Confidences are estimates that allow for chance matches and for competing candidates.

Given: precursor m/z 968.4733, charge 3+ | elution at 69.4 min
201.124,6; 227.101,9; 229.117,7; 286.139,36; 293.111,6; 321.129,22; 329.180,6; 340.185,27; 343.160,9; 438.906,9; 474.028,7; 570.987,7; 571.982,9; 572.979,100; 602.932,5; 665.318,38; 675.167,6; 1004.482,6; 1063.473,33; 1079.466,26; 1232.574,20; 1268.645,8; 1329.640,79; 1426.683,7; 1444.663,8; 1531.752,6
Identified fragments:
1004.482  y8
1232.574  y10
1329.640  y11
665.318  y11(2+)
1444.663  y12
286.139  b3
329.180  internal-TQV
343.160  internal-DIN
Assignment: GIDINDITQVINYDPPMSSQQYVHR 60%
Measured neutral mass: 2902.398 Da

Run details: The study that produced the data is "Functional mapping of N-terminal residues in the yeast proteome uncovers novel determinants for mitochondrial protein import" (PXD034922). The analysed material came from Saccharomyces cerevisiae. The sample: strain: BY4741; material: cells; genotype: NAT3-protein A tagged; treatment: bait Nat3p (NatB); extract: IgG affinity purification of translating ribosomes (sel-TRAP). Digestion was done with trypsin. The instrument was Q Exactive, and the fragmentation method was HCD.